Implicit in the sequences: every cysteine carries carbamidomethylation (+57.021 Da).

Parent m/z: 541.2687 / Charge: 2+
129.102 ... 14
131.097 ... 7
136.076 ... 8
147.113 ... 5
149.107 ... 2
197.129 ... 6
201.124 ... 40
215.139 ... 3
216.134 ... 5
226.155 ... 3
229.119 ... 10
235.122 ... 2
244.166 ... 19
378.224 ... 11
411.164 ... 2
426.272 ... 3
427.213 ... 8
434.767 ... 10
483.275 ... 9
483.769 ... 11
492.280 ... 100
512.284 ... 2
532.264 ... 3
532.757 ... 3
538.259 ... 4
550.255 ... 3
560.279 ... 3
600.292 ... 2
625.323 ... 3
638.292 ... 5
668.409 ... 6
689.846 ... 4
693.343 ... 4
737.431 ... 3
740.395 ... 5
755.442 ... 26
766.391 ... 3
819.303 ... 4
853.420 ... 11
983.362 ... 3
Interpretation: DLSKNLS[Phospho]PK
Chance of being right: 99%
Chemical formula: C43H77N12O18P | Theoretical neutral mass: 1080.5216 Da | Precursor mass error: +1.1 ppm | Share of listed intensity explained: 77% | Bonds covered: 6 of 8 | From protein: Protein CHUP1, chloroplastic (CHUP1, Q9LI74) | Location: 376-384 | Species: Arabidopsis thaliana | Measured neutral mass: 1080.523 Da | Residues the ladder does not order: D1-L2, N5-L6
Identified fragments:
y1-H2O+: 129.102
y1+: 147.113
a2+: 201.124
int SK: 216.134
y2-H2O+: 226.155
b2+: 229.119
y2+: 244.166
y7-H3PO4++: 378.224
y3+: 411.164
y4-H3PO4+: 426.272
y7++: 427.213
y8-H3PO4++: 434.767
parent-H3PO4++: 492.280
parent-H2O++: 532.264
parent-NH3++: 532.757
y5+: 638.292
y6-H3PO4+: 668.409
b7-H3PO4+: 740.395
y7-H3PO4+: 755.442
y6+: 766.391
y7+: 853.420

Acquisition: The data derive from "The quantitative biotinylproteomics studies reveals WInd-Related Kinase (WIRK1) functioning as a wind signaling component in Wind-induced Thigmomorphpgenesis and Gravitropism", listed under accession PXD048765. Source organism: Arabidopsis thaliana. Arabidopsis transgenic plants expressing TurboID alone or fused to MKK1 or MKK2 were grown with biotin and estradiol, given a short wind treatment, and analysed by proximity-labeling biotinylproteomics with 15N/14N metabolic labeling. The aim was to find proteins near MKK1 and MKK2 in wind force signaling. Recorded for this sample: material: aerial parts; treatment: wind 4 m/s for 5 min; genotype: MKK1-TurboID transgenic. The spectra were recorded on Orbitrap Fusion Lumos.